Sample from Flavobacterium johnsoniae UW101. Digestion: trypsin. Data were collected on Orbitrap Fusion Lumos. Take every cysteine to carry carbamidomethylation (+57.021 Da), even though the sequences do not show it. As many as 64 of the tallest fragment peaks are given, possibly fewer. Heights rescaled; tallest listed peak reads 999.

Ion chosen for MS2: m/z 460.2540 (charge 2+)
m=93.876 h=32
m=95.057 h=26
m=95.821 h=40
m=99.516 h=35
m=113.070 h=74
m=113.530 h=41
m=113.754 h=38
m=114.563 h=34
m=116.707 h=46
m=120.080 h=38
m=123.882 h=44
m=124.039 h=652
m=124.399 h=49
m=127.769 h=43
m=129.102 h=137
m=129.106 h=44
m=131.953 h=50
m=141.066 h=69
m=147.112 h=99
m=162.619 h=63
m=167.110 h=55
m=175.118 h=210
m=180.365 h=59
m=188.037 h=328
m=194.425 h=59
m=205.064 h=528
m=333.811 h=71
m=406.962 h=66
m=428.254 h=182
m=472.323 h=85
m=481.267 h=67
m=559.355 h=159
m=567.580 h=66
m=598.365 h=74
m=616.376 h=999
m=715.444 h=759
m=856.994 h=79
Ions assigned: 175.118 [y1 +R], 472.323 [y4 +AIL], 559.355 [y5 +S], 616.376 [y6 +G], 715.444 [y7 +V], 205.064 [b2 +GM(ox)], 598.365 [y6-H2O], 141.066 [b2-CH4SO], 428.254 [p-CH4SO^2]
Top hit: GM(ox)VGSAILR - confident
Calculated mass: 918.4957 Da
Precursor error: -2.4 ppm
Bond coverage: 5 of 8
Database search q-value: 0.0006
Organism: Flavobacterium johnsoniae
Precursor neutral mass: 918.493 Da